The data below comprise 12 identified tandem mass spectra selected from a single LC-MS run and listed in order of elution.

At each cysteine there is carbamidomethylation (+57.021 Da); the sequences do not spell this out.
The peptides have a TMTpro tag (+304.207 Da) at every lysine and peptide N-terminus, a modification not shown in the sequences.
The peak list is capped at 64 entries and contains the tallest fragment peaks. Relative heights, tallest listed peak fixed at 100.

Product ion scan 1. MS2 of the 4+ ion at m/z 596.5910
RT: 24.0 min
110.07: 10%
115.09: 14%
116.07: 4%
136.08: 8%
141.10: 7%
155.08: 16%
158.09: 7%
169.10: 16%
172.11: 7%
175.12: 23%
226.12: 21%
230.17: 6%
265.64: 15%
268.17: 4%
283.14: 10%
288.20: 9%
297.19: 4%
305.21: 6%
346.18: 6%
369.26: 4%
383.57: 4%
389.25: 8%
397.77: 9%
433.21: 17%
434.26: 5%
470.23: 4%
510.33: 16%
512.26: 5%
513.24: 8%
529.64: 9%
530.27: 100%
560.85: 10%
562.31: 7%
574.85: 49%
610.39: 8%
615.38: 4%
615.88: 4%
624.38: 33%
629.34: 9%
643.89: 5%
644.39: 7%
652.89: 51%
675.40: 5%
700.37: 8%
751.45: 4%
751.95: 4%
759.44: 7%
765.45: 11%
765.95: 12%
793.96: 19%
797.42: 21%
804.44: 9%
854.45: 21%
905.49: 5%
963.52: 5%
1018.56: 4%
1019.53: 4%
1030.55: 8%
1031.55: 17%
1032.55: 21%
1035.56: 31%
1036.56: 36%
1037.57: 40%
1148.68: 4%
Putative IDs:
1. KGPQEVGPQGPAVPSGGGR: 99%
Measured neutral mass: 2382.335 Da
Interpreted peaks:
mz,ion
175.12,y1+
346.18,y4+
433.21,y5+
530.27,y6+
265.64,y6++
629.34,y7+
700.37,y8+
797.42,y9+
854.45,y10+
369.26,b1++
397.77,b2++
510.33,b4++
1148.68,b5+
574.85,b5++
624.38,b6++
652.89,b7++
765.45,b9++
793.96,b10++
158.09,y1-NH3+
512.26,y6-H2O+
513.24,y6-NH3+
615.38,b6-H2O++
643.89,b7-H2O++
141.10,int. PA-CO
155.08,int. GP
169.10,int. PA
226.12,int. PQ
268.17,int. PAV
283.14,int. GPQ
305.21,intact tag
615.88,b6-H2O++ M+1
644.39,b7-H2O++ M+1
765.95,b9++ M+1

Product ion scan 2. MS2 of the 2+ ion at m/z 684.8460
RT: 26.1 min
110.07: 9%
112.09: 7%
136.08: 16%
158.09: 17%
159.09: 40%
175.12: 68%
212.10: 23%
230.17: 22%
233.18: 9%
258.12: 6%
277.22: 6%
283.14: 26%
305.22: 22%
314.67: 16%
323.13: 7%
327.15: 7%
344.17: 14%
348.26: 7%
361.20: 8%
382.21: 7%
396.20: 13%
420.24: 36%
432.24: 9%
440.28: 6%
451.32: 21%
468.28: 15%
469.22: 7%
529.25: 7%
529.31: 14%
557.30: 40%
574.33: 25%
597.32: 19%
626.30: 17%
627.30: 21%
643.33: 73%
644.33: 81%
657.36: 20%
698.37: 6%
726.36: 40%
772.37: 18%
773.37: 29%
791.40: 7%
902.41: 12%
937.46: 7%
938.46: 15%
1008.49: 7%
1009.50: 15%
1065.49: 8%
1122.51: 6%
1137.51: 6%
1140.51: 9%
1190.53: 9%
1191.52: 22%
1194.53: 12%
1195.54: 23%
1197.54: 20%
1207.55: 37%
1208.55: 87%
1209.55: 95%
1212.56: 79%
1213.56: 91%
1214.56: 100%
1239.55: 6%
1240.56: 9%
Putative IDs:
1. YEEPNAWR: 99%
Measured neutral mass: 1367.677 Da
Interpreted peaks:
mz,ion
175.12,y1+
361.20,y2+
432.24,y3+
643.33,y5+
772.37,y6+
468.28,b1+
597.32,b2+
726.36,b3+
937.46,b5+
1008.49,b6+
158.09,y1-NH3+
344.17,y2-NH3+
529.25,y4-NH3+
626.30,y5-NH3+
440.28,a1+
698.37,a3+
283.14,int. PNA
469.22,int. PNAW
112.09,immonium R-NH3
136.08,immonium Y
159.09,immonium W
305.22,intact tag

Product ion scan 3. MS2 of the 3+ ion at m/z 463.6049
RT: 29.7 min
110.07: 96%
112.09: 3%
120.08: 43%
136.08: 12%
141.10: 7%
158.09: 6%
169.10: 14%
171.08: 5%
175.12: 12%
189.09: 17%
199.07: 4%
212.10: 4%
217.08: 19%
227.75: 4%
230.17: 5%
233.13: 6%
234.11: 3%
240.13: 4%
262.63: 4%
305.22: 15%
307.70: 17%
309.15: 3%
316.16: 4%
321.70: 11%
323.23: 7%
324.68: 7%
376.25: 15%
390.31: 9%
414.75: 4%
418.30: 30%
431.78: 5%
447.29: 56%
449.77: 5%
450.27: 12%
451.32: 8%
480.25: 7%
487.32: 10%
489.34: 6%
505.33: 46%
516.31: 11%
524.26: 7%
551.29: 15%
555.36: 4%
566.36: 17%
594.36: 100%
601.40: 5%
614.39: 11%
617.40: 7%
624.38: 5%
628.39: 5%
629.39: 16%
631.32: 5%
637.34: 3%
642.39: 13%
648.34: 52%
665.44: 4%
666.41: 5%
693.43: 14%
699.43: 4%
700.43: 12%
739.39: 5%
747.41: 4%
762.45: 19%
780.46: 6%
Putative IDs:
1. ISHVPAASFR: 99%
Measured neutral mass: 1387.793 Da
Interpreted peaks:
mz,ion
175.12,y1+
480.25,y4+
551.29,y5+
648.34,y6+
324.68,y6++
747.41,y7+
418.30,b1+
505.33,b2+
642.39,b3+
321.70,b3++
158.09,y1-NH3+
631.32,y6-NH3+
316.16,y6-NH3++
487.32,b2-H2O+
624.38,b3-H2O+
390.31,a1+
614.39,a3+
141.10,int. PA-CO
169.10,int. PA
240.13,int. PAA
110.07,immonium H
112.09,immonium R-NH3
120.08,immonium F
305.22,intact tag

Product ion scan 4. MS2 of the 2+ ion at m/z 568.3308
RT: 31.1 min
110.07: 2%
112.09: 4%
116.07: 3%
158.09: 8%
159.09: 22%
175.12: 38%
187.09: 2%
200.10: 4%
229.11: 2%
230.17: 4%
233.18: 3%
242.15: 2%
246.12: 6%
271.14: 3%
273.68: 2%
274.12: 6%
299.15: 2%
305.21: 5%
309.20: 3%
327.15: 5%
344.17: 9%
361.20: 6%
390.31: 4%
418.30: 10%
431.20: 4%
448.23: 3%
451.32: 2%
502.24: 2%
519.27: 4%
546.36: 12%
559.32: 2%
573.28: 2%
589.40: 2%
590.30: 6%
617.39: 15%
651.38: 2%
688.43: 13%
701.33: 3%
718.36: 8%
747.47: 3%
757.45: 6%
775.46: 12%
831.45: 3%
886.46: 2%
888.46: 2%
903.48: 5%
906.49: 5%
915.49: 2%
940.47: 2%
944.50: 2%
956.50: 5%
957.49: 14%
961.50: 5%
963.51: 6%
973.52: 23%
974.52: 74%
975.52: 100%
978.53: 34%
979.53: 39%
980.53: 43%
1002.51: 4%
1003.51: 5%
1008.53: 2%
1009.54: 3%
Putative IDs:
1. LQAASWR: 99%
Measured neutral mass: 1134.647 Da
Interpreted peaks:
mz,ion
175.12,y1+
361.20,y2+
448.23,y3+
519.27,y4+
590.30,y5+
718.36,y6+
418.30,b1+
546.36,b2+
617.39,b3+
688.43,b4+
775.46,b5+
158.09,y1-NH3+
344.17,y2-NH3+
431.20,y3-NH3+
502.24,y4-NH3+
573.28,y5-NH3+
701.33,y6-NH3+
757.45,b5-H2O+
944.50,b6-NH3+
390.31,a1+
589.40,a3+
747.47,a5+
559.32,precursor-H2O++
271.14,int. QAA
112.09,immonium R-NH3
159.09,immonium W
305.21,intact tag

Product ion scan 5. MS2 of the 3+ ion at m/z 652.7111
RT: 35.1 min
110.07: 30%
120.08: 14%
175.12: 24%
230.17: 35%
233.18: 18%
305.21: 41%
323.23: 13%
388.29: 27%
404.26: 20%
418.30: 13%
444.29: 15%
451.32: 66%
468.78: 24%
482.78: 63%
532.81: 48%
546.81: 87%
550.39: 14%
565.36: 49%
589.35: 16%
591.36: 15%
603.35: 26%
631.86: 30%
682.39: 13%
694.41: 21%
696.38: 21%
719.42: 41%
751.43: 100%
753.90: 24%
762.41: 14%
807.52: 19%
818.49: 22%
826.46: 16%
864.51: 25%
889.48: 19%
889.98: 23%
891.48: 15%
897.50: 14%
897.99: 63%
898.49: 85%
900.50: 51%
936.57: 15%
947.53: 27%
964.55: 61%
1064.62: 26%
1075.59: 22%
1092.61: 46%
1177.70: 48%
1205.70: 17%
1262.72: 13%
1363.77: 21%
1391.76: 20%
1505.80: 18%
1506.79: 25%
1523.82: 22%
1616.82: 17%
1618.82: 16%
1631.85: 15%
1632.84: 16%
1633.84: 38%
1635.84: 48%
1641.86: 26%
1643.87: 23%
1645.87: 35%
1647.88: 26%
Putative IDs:
1. RFQVEQIGENK: 99%
Measured neutral mass: 1955.111 Da
Interpreted peaks:
mz,ion
451.32,y1+
565.36,y2+
694.41,y3+
751.43,y4+
864.51,y5+
964.55,b5+
482.78,b5++
1092.61,b6+
546.81,b6++
1205.70,b7+
603.35,b7++
1262.72,b8+
631.86,b8++
1391.76,b9+
696.38,b9++
1505.80,b10+
591.36,b2-NH3+
719.42,b3-NH3+
818.49,b4-NH3+
947.53,b5-NH3+
1075.59,b6-NH3+
936.57,a5+
1064.62,a6+
1177.70,a7+
1363.77,a9+
120.08,immonium F
305.21,intact tag

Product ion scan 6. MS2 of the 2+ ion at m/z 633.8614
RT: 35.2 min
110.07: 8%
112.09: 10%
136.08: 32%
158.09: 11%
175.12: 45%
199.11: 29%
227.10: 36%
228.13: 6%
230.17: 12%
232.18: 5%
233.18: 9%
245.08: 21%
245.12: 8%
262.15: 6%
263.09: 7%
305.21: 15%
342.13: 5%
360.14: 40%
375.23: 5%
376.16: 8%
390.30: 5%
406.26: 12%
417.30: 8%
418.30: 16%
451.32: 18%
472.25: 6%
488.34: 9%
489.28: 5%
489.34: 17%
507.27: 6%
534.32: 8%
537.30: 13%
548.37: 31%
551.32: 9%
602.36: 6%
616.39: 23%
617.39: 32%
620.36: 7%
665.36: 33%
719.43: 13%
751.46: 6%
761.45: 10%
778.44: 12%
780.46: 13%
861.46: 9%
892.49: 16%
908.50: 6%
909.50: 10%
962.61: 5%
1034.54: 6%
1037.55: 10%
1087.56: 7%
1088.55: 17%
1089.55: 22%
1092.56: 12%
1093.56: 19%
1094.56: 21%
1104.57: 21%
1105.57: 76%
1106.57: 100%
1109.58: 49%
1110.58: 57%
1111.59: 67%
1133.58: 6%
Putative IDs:
1. TMQLNLSR: 99%
Measured neutral mass: 1265.708 Da
Interpreted peaks:
mz,ion
175.12,y1+
262.15,y2+
375.23,y3+
489.28,y4+
602.36,y5+
861.46,y7+
406.26,b1+
537.30,b2+
665.36,b3+
778.44,b4+
892.49,b5+
158.09,y1-NH3+
245.12,y2-NH3+
472.25,y4-NH3+
112.09,immonium R-NH3
305.21,intact tag

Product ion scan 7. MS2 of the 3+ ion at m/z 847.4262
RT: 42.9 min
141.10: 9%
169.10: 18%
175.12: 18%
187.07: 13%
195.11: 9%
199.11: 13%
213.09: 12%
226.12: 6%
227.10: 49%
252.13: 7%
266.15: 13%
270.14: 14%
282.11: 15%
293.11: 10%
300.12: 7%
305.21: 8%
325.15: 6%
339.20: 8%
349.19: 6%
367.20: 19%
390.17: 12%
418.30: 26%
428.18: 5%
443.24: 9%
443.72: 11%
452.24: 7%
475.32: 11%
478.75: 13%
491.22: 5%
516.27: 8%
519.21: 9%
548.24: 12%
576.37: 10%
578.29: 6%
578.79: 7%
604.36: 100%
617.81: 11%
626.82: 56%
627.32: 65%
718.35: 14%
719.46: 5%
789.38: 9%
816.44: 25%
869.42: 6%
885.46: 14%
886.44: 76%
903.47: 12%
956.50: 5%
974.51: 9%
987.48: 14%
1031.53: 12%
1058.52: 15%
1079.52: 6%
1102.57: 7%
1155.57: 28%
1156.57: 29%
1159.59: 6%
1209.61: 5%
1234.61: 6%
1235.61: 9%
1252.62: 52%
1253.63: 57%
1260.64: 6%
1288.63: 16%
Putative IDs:
1. LGEPDSAGAGEPPATPAGLGSGGDR: 99%
Measured neutral mass: 2539.257 Da
Interpreted peaks:
mz,ion
175.12,y1+
491.22,y5+
548.24,y6+
718.35,y8+
789.38,y9+
886.44,y10+
443.72,y10++
987.48,y11+
1058.52,y12+
1155.57,y13+
578.29,y13++
1252.62,y14+
626.82,y14++
418.30,b1+
475.32,b2+
604.36,b3+
816.44,b5+
903.47,b6+
974.51,b7+
1031.53,b8+
1102.57,b9+
1159.59,b10+
1288.63,b11+
869.42,y10-NH3+
1234.61,y14-H2O+
617.81,y14-H2O++
885.46,b6-H2O+
956.50,b7-H2O+
576.37,a3+
1260.64,a11+
141.10,int. PA-CO
169.10,int. PA
187.07,int. GE
195.11,int. PP
199.11,int. TP
213.09,int. PD
226.12,int. PAG
227.10,int. EP
252.13,int. PAT-H2O
266.15,int. PPA
270.14,int. PAT
282.11,int. PDS-H2O
300.12,int. PDS
339.20,int. PAGL
367.20,int. PPAT
428.18,int. PDSAG
305.21,intact tag
578.79,y13++ M+1
627.32,y14++ M+1
1156.57,y13+ M+1
1235.61,y14-H2O+ M+1
1253.63,y14+ M+1

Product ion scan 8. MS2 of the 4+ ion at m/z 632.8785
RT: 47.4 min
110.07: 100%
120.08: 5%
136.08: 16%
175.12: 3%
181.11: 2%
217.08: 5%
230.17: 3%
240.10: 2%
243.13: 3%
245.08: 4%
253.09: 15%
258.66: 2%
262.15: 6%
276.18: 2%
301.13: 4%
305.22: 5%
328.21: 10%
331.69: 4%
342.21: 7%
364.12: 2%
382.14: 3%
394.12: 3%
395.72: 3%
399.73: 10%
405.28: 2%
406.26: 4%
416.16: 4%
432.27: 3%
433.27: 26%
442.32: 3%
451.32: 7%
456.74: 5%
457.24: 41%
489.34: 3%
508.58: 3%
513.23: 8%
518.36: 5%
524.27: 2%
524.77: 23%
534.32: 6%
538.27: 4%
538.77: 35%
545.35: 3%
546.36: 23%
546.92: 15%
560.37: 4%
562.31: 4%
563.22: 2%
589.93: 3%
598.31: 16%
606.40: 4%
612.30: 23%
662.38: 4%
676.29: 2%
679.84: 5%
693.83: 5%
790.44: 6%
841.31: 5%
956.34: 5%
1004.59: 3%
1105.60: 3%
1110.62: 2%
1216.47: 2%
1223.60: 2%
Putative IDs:
1. TQQQVEAEVTNIKK: 90%
Measured neutral mass: 2527.485 Da
Interpreted peaks:
mz,ion
451.32,y1+
442.32,y2++
606.40,y5++
406.26,b1+
534.32,b2+
662.38,b3+
790.44,b4+
305.22,intact tag

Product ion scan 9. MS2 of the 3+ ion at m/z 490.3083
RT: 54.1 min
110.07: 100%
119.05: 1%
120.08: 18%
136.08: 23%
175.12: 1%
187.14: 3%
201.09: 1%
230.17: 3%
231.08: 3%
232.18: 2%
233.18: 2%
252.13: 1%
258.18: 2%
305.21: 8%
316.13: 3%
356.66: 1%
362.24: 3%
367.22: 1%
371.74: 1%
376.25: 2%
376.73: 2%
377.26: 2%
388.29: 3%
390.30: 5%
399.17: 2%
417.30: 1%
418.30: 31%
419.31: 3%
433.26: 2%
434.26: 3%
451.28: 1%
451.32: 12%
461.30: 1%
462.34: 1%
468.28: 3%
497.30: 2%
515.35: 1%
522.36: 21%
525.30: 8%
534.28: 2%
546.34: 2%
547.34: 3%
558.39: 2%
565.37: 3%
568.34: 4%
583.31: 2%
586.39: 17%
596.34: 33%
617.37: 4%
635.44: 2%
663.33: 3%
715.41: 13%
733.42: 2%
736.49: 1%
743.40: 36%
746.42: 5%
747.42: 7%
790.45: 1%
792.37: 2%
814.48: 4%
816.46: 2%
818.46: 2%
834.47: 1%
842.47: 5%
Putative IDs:
1. IPAM[Oxidation]TIAK: 99%
Measured neutral mass: 1467.903 Da
Interpreted peaks:
mz,ion
451.32,y1+
522.36,y2+
635.44,y3+
736.49,y4+
418.30,b1+
515.35,b2+
586.39,b3+
733.42,b4+
834.47,b5+
715.41,b4-H2O+
816.46,b5-H2O+
390.30,a1+
558.39,a3+
316.13,int. PAM[Oxidation]
305.21,intact tag

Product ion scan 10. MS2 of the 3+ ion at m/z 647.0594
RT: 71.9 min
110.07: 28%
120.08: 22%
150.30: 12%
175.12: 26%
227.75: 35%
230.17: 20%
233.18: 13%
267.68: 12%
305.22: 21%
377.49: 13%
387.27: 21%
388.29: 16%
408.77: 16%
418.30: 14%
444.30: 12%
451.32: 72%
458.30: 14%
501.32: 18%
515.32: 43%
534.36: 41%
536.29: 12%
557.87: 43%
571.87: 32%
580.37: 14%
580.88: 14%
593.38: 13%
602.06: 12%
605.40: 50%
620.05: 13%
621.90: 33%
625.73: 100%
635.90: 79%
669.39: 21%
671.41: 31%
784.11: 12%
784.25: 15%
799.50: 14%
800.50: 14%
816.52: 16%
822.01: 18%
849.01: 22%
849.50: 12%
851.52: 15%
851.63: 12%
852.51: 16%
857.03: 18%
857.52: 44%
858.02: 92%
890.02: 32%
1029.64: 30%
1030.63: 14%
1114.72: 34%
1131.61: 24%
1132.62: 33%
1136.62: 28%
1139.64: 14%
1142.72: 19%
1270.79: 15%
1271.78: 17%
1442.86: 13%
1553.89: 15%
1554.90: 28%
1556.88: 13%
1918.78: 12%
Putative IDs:
1. LRLEVNLQAM[Oxidation]K: 99%
Measured neutral mass: 1938.156 Da
Interpreted peaks:
mz,ion
451.32,y1+
669.39,y3+
418.30,b1+
816.52,b4+
408.77,b4++
458.30,b5++
1029.64,b6+
515.32,b6++
1142.72,b7+
571.87,b7++
1270.79,b8+
635.90,b8++
671.41,b9++
534.36,y2-CH4SO+
605.40,y3-CH4SO+
799.50,b4-NH3+
1114.72,a7+
625.73,precursor-CH4SO+++
305.22,intact tag
800.50,b4-NH3+ M+1
1271.78,b8+ M+1

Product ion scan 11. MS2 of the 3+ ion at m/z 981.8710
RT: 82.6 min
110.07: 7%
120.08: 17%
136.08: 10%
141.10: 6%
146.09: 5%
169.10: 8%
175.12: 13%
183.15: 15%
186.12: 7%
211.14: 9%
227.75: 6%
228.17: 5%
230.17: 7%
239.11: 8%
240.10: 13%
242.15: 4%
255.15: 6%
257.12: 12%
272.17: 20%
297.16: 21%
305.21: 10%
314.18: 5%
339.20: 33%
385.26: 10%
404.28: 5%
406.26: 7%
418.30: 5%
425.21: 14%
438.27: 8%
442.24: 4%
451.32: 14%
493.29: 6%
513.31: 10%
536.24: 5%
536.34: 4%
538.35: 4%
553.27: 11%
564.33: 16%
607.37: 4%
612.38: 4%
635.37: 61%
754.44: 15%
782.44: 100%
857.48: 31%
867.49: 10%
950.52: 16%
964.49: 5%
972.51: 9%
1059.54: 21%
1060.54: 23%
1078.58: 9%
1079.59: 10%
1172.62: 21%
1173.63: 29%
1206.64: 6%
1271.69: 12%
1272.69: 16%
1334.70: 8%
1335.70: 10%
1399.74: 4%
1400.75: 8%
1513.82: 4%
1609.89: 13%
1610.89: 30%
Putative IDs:
1. TSAAFPAQQQPLQVLSDGSTVQLPR: 99%
Measured neutral mass: 2942.591 Da
Interpreted peaks:
mz,ion
175.12,y1+
272.17,y2+
385.26,y3+
513.31,y4+
612.38,y5+
857.48,y8+
972.51,y9+
1059.54,y10+
1172.62,y11+
1271.69,y12+
1399.74,y13+
1609.89,y15+
406.26,b1+
493.29,b2+
564.33,b3+
635.37,b4+
782.44,b5+
950.52,b7+
1078.58,b8+
1206.64,b9+
1334.70,b10+
255.15,y2-NH3+
536.34,a3+
607.37,a4+
754.44,a5+
141.10,int. PA-CO
169.10,int. PA
183.15,int. PL-CO
211.14,int. PL
242.15,int. LQ
257.12,int. QQ
297.16,int. PAQ
339.20,int. QPL
425.21,int. PAQQ
438.27,int. PLQV
553.27,int. PAQQQ
120.08,immonium F
305.21,intact tag
1060.54,y10+ M+1
1079.59,b8+ M+1
1173.63,y11+ M+1
1272.69,y12+ M+1
1335.70,b10+ M+1

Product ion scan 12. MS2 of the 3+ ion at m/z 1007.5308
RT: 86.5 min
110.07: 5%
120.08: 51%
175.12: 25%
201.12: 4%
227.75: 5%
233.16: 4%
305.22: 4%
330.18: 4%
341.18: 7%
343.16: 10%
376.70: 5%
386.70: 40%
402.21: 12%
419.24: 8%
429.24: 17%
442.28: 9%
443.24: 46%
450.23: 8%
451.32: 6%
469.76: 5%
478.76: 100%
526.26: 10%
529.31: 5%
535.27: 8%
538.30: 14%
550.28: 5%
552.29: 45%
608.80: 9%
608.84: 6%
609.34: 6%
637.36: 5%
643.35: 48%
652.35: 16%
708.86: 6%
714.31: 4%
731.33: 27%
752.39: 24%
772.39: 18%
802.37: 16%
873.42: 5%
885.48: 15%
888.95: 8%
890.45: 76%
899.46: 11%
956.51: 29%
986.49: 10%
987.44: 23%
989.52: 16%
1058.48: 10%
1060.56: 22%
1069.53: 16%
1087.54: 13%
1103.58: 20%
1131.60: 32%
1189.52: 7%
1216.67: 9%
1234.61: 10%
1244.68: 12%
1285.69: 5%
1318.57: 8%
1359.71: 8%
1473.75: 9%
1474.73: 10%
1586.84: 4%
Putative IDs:
1. HSQDLAFLSMLNDIAAVPATAMPFR: 99%
Measured neutral mass: 3019.571 Da
Interpreted peaks:
mz,ion
175.12,y1+
419.24,y3+
550.28,y4+
890.45,y8+
989.52,y9+
1060.56,y10+
1131.60,y11+
1244.68,y12+
1359.71,y13+
1473.75,y14+
1586.84,y15+
442.28,b1+
529.31,b2+
772.39,b4+
386.70,b4++
885.48,b5+
443.24,b5++
956.51,b6+
478.76,b6++
1103.58,b7+
552.29,b7++
1216.67,b8+
608.84,b8++
652.35,b9++
888.95,b13++
402.21,y3-NH3+
873.42,y8-NH3+
469.76,b6-H2O++
1285.69,b9-H2O+
643.35,b9-H2O++
708.86,b10-H2O++
201.12,int. LS
341.18,int. PATA
343.16,int. LND
110.07,immonium H
120.08,immonium F
305.22,intact tag
609.34,b8++ M+1

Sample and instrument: The sample originates from Homo sapiens. Cell lysis in 8 M urea/EPPS, reduction (TCEP), alkylation (iodoacetamide), chloroform-methanol precipitation, Lys-C/trypsin digestion, TMTpro/TMTproD labelling with bridge channel, pooling, Sep-Pak desalting; Orbitrap Exploris 480 / Eclipse LC-MS/MS. Sample details: material: cells. Enzymatic digestion was performed using trypsin. Fragmented by HCD.